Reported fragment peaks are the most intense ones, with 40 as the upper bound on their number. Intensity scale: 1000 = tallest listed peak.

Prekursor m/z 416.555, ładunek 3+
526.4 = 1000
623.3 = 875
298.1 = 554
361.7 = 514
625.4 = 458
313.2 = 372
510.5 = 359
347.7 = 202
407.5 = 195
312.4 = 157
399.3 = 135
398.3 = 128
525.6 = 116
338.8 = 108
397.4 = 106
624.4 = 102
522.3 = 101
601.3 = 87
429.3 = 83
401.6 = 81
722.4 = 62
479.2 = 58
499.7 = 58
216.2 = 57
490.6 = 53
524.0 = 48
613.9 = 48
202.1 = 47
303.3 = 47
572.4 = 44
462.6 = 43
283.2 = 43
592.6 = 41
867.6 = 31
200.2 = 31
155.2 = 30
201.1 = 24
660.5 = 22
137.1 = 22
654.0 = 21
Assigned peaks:
ion	m/z
y1+ +K(+8)	155.2
y3+ +EL	397.4
y4+ +E	526.4
y5+ +V	625.4
y5++	313.2
b5+	623.3
b5++	312.4
b6+ +V	722.4
b6++	361.7
y1-H2O+	137.1
b5-H2O++	303.3
b5+ isotope	624.4
Potential peptides:
1) AHWDIVEELK(+8) (0.99)

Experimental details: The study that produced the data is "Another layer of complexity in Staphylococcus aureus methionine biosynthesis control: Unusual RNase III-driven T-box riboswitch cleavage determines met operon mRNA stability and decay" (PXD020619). Species of origin: Staphylococcus aureus subsp. aureus str. Newman. The sample: strain: Newman; material: cells; medium: chemically defined medium without methionine; treatment: methionine addition after methionine deprivation; dose: 10 mM methionine. The peptides come from proteins digested with trypsin. MS2 resolution: low (0.5 m/z tolerance).